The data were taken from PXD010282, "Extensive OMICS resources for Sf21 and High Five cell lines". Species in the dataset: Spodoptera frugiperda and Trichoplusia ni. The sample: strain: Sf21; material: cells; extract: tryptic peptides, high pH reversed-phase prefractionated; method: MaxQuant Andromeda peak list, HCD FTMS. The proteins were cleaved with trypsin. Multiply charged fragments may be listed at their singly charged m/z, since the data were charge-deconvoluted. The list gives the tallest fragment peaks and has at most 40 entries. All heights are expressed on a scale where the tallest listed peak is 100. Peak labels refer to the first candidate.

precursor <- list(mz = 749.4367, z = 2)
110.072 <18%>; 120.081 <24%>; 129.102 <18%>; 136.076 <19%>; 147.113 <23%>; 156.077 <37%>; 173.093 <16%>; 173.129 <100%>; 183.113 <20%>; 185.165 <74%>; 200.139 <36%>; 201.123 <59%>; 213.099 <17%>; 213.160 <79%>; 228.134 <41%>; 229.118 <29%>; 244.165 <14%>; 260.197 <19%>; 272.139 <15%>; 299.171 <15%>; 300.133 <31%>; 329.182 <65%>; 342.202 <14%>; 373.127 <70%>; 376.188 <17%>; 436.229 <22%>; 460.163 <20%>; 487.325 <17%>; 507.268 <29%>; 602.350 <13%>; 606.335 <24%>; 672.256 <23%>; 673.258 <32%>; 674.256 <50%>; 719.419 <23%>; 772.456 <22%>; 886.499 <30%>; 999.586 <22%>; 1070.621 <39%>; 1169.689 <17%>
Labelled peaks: y(1)-H2O 129.102, y(1) 147.113, a(2) 173.129, b(2)-H2O 183.113, b(2) 201.123, y(2) 260.197, internal QVA 299.171, b(3) 329.182, y(4) 487.325, y(5) 602.350, y(7) 772.456, y(8) 886.499, y(9) 999.586, y(10) 1070.621, y(11) 1169.689
Plausible peptides:
1. TVQVALNGLDNILK: 0.50
2. TVQVALNGIDNILK: 0.50
The I/L forms fit the peaks equally well.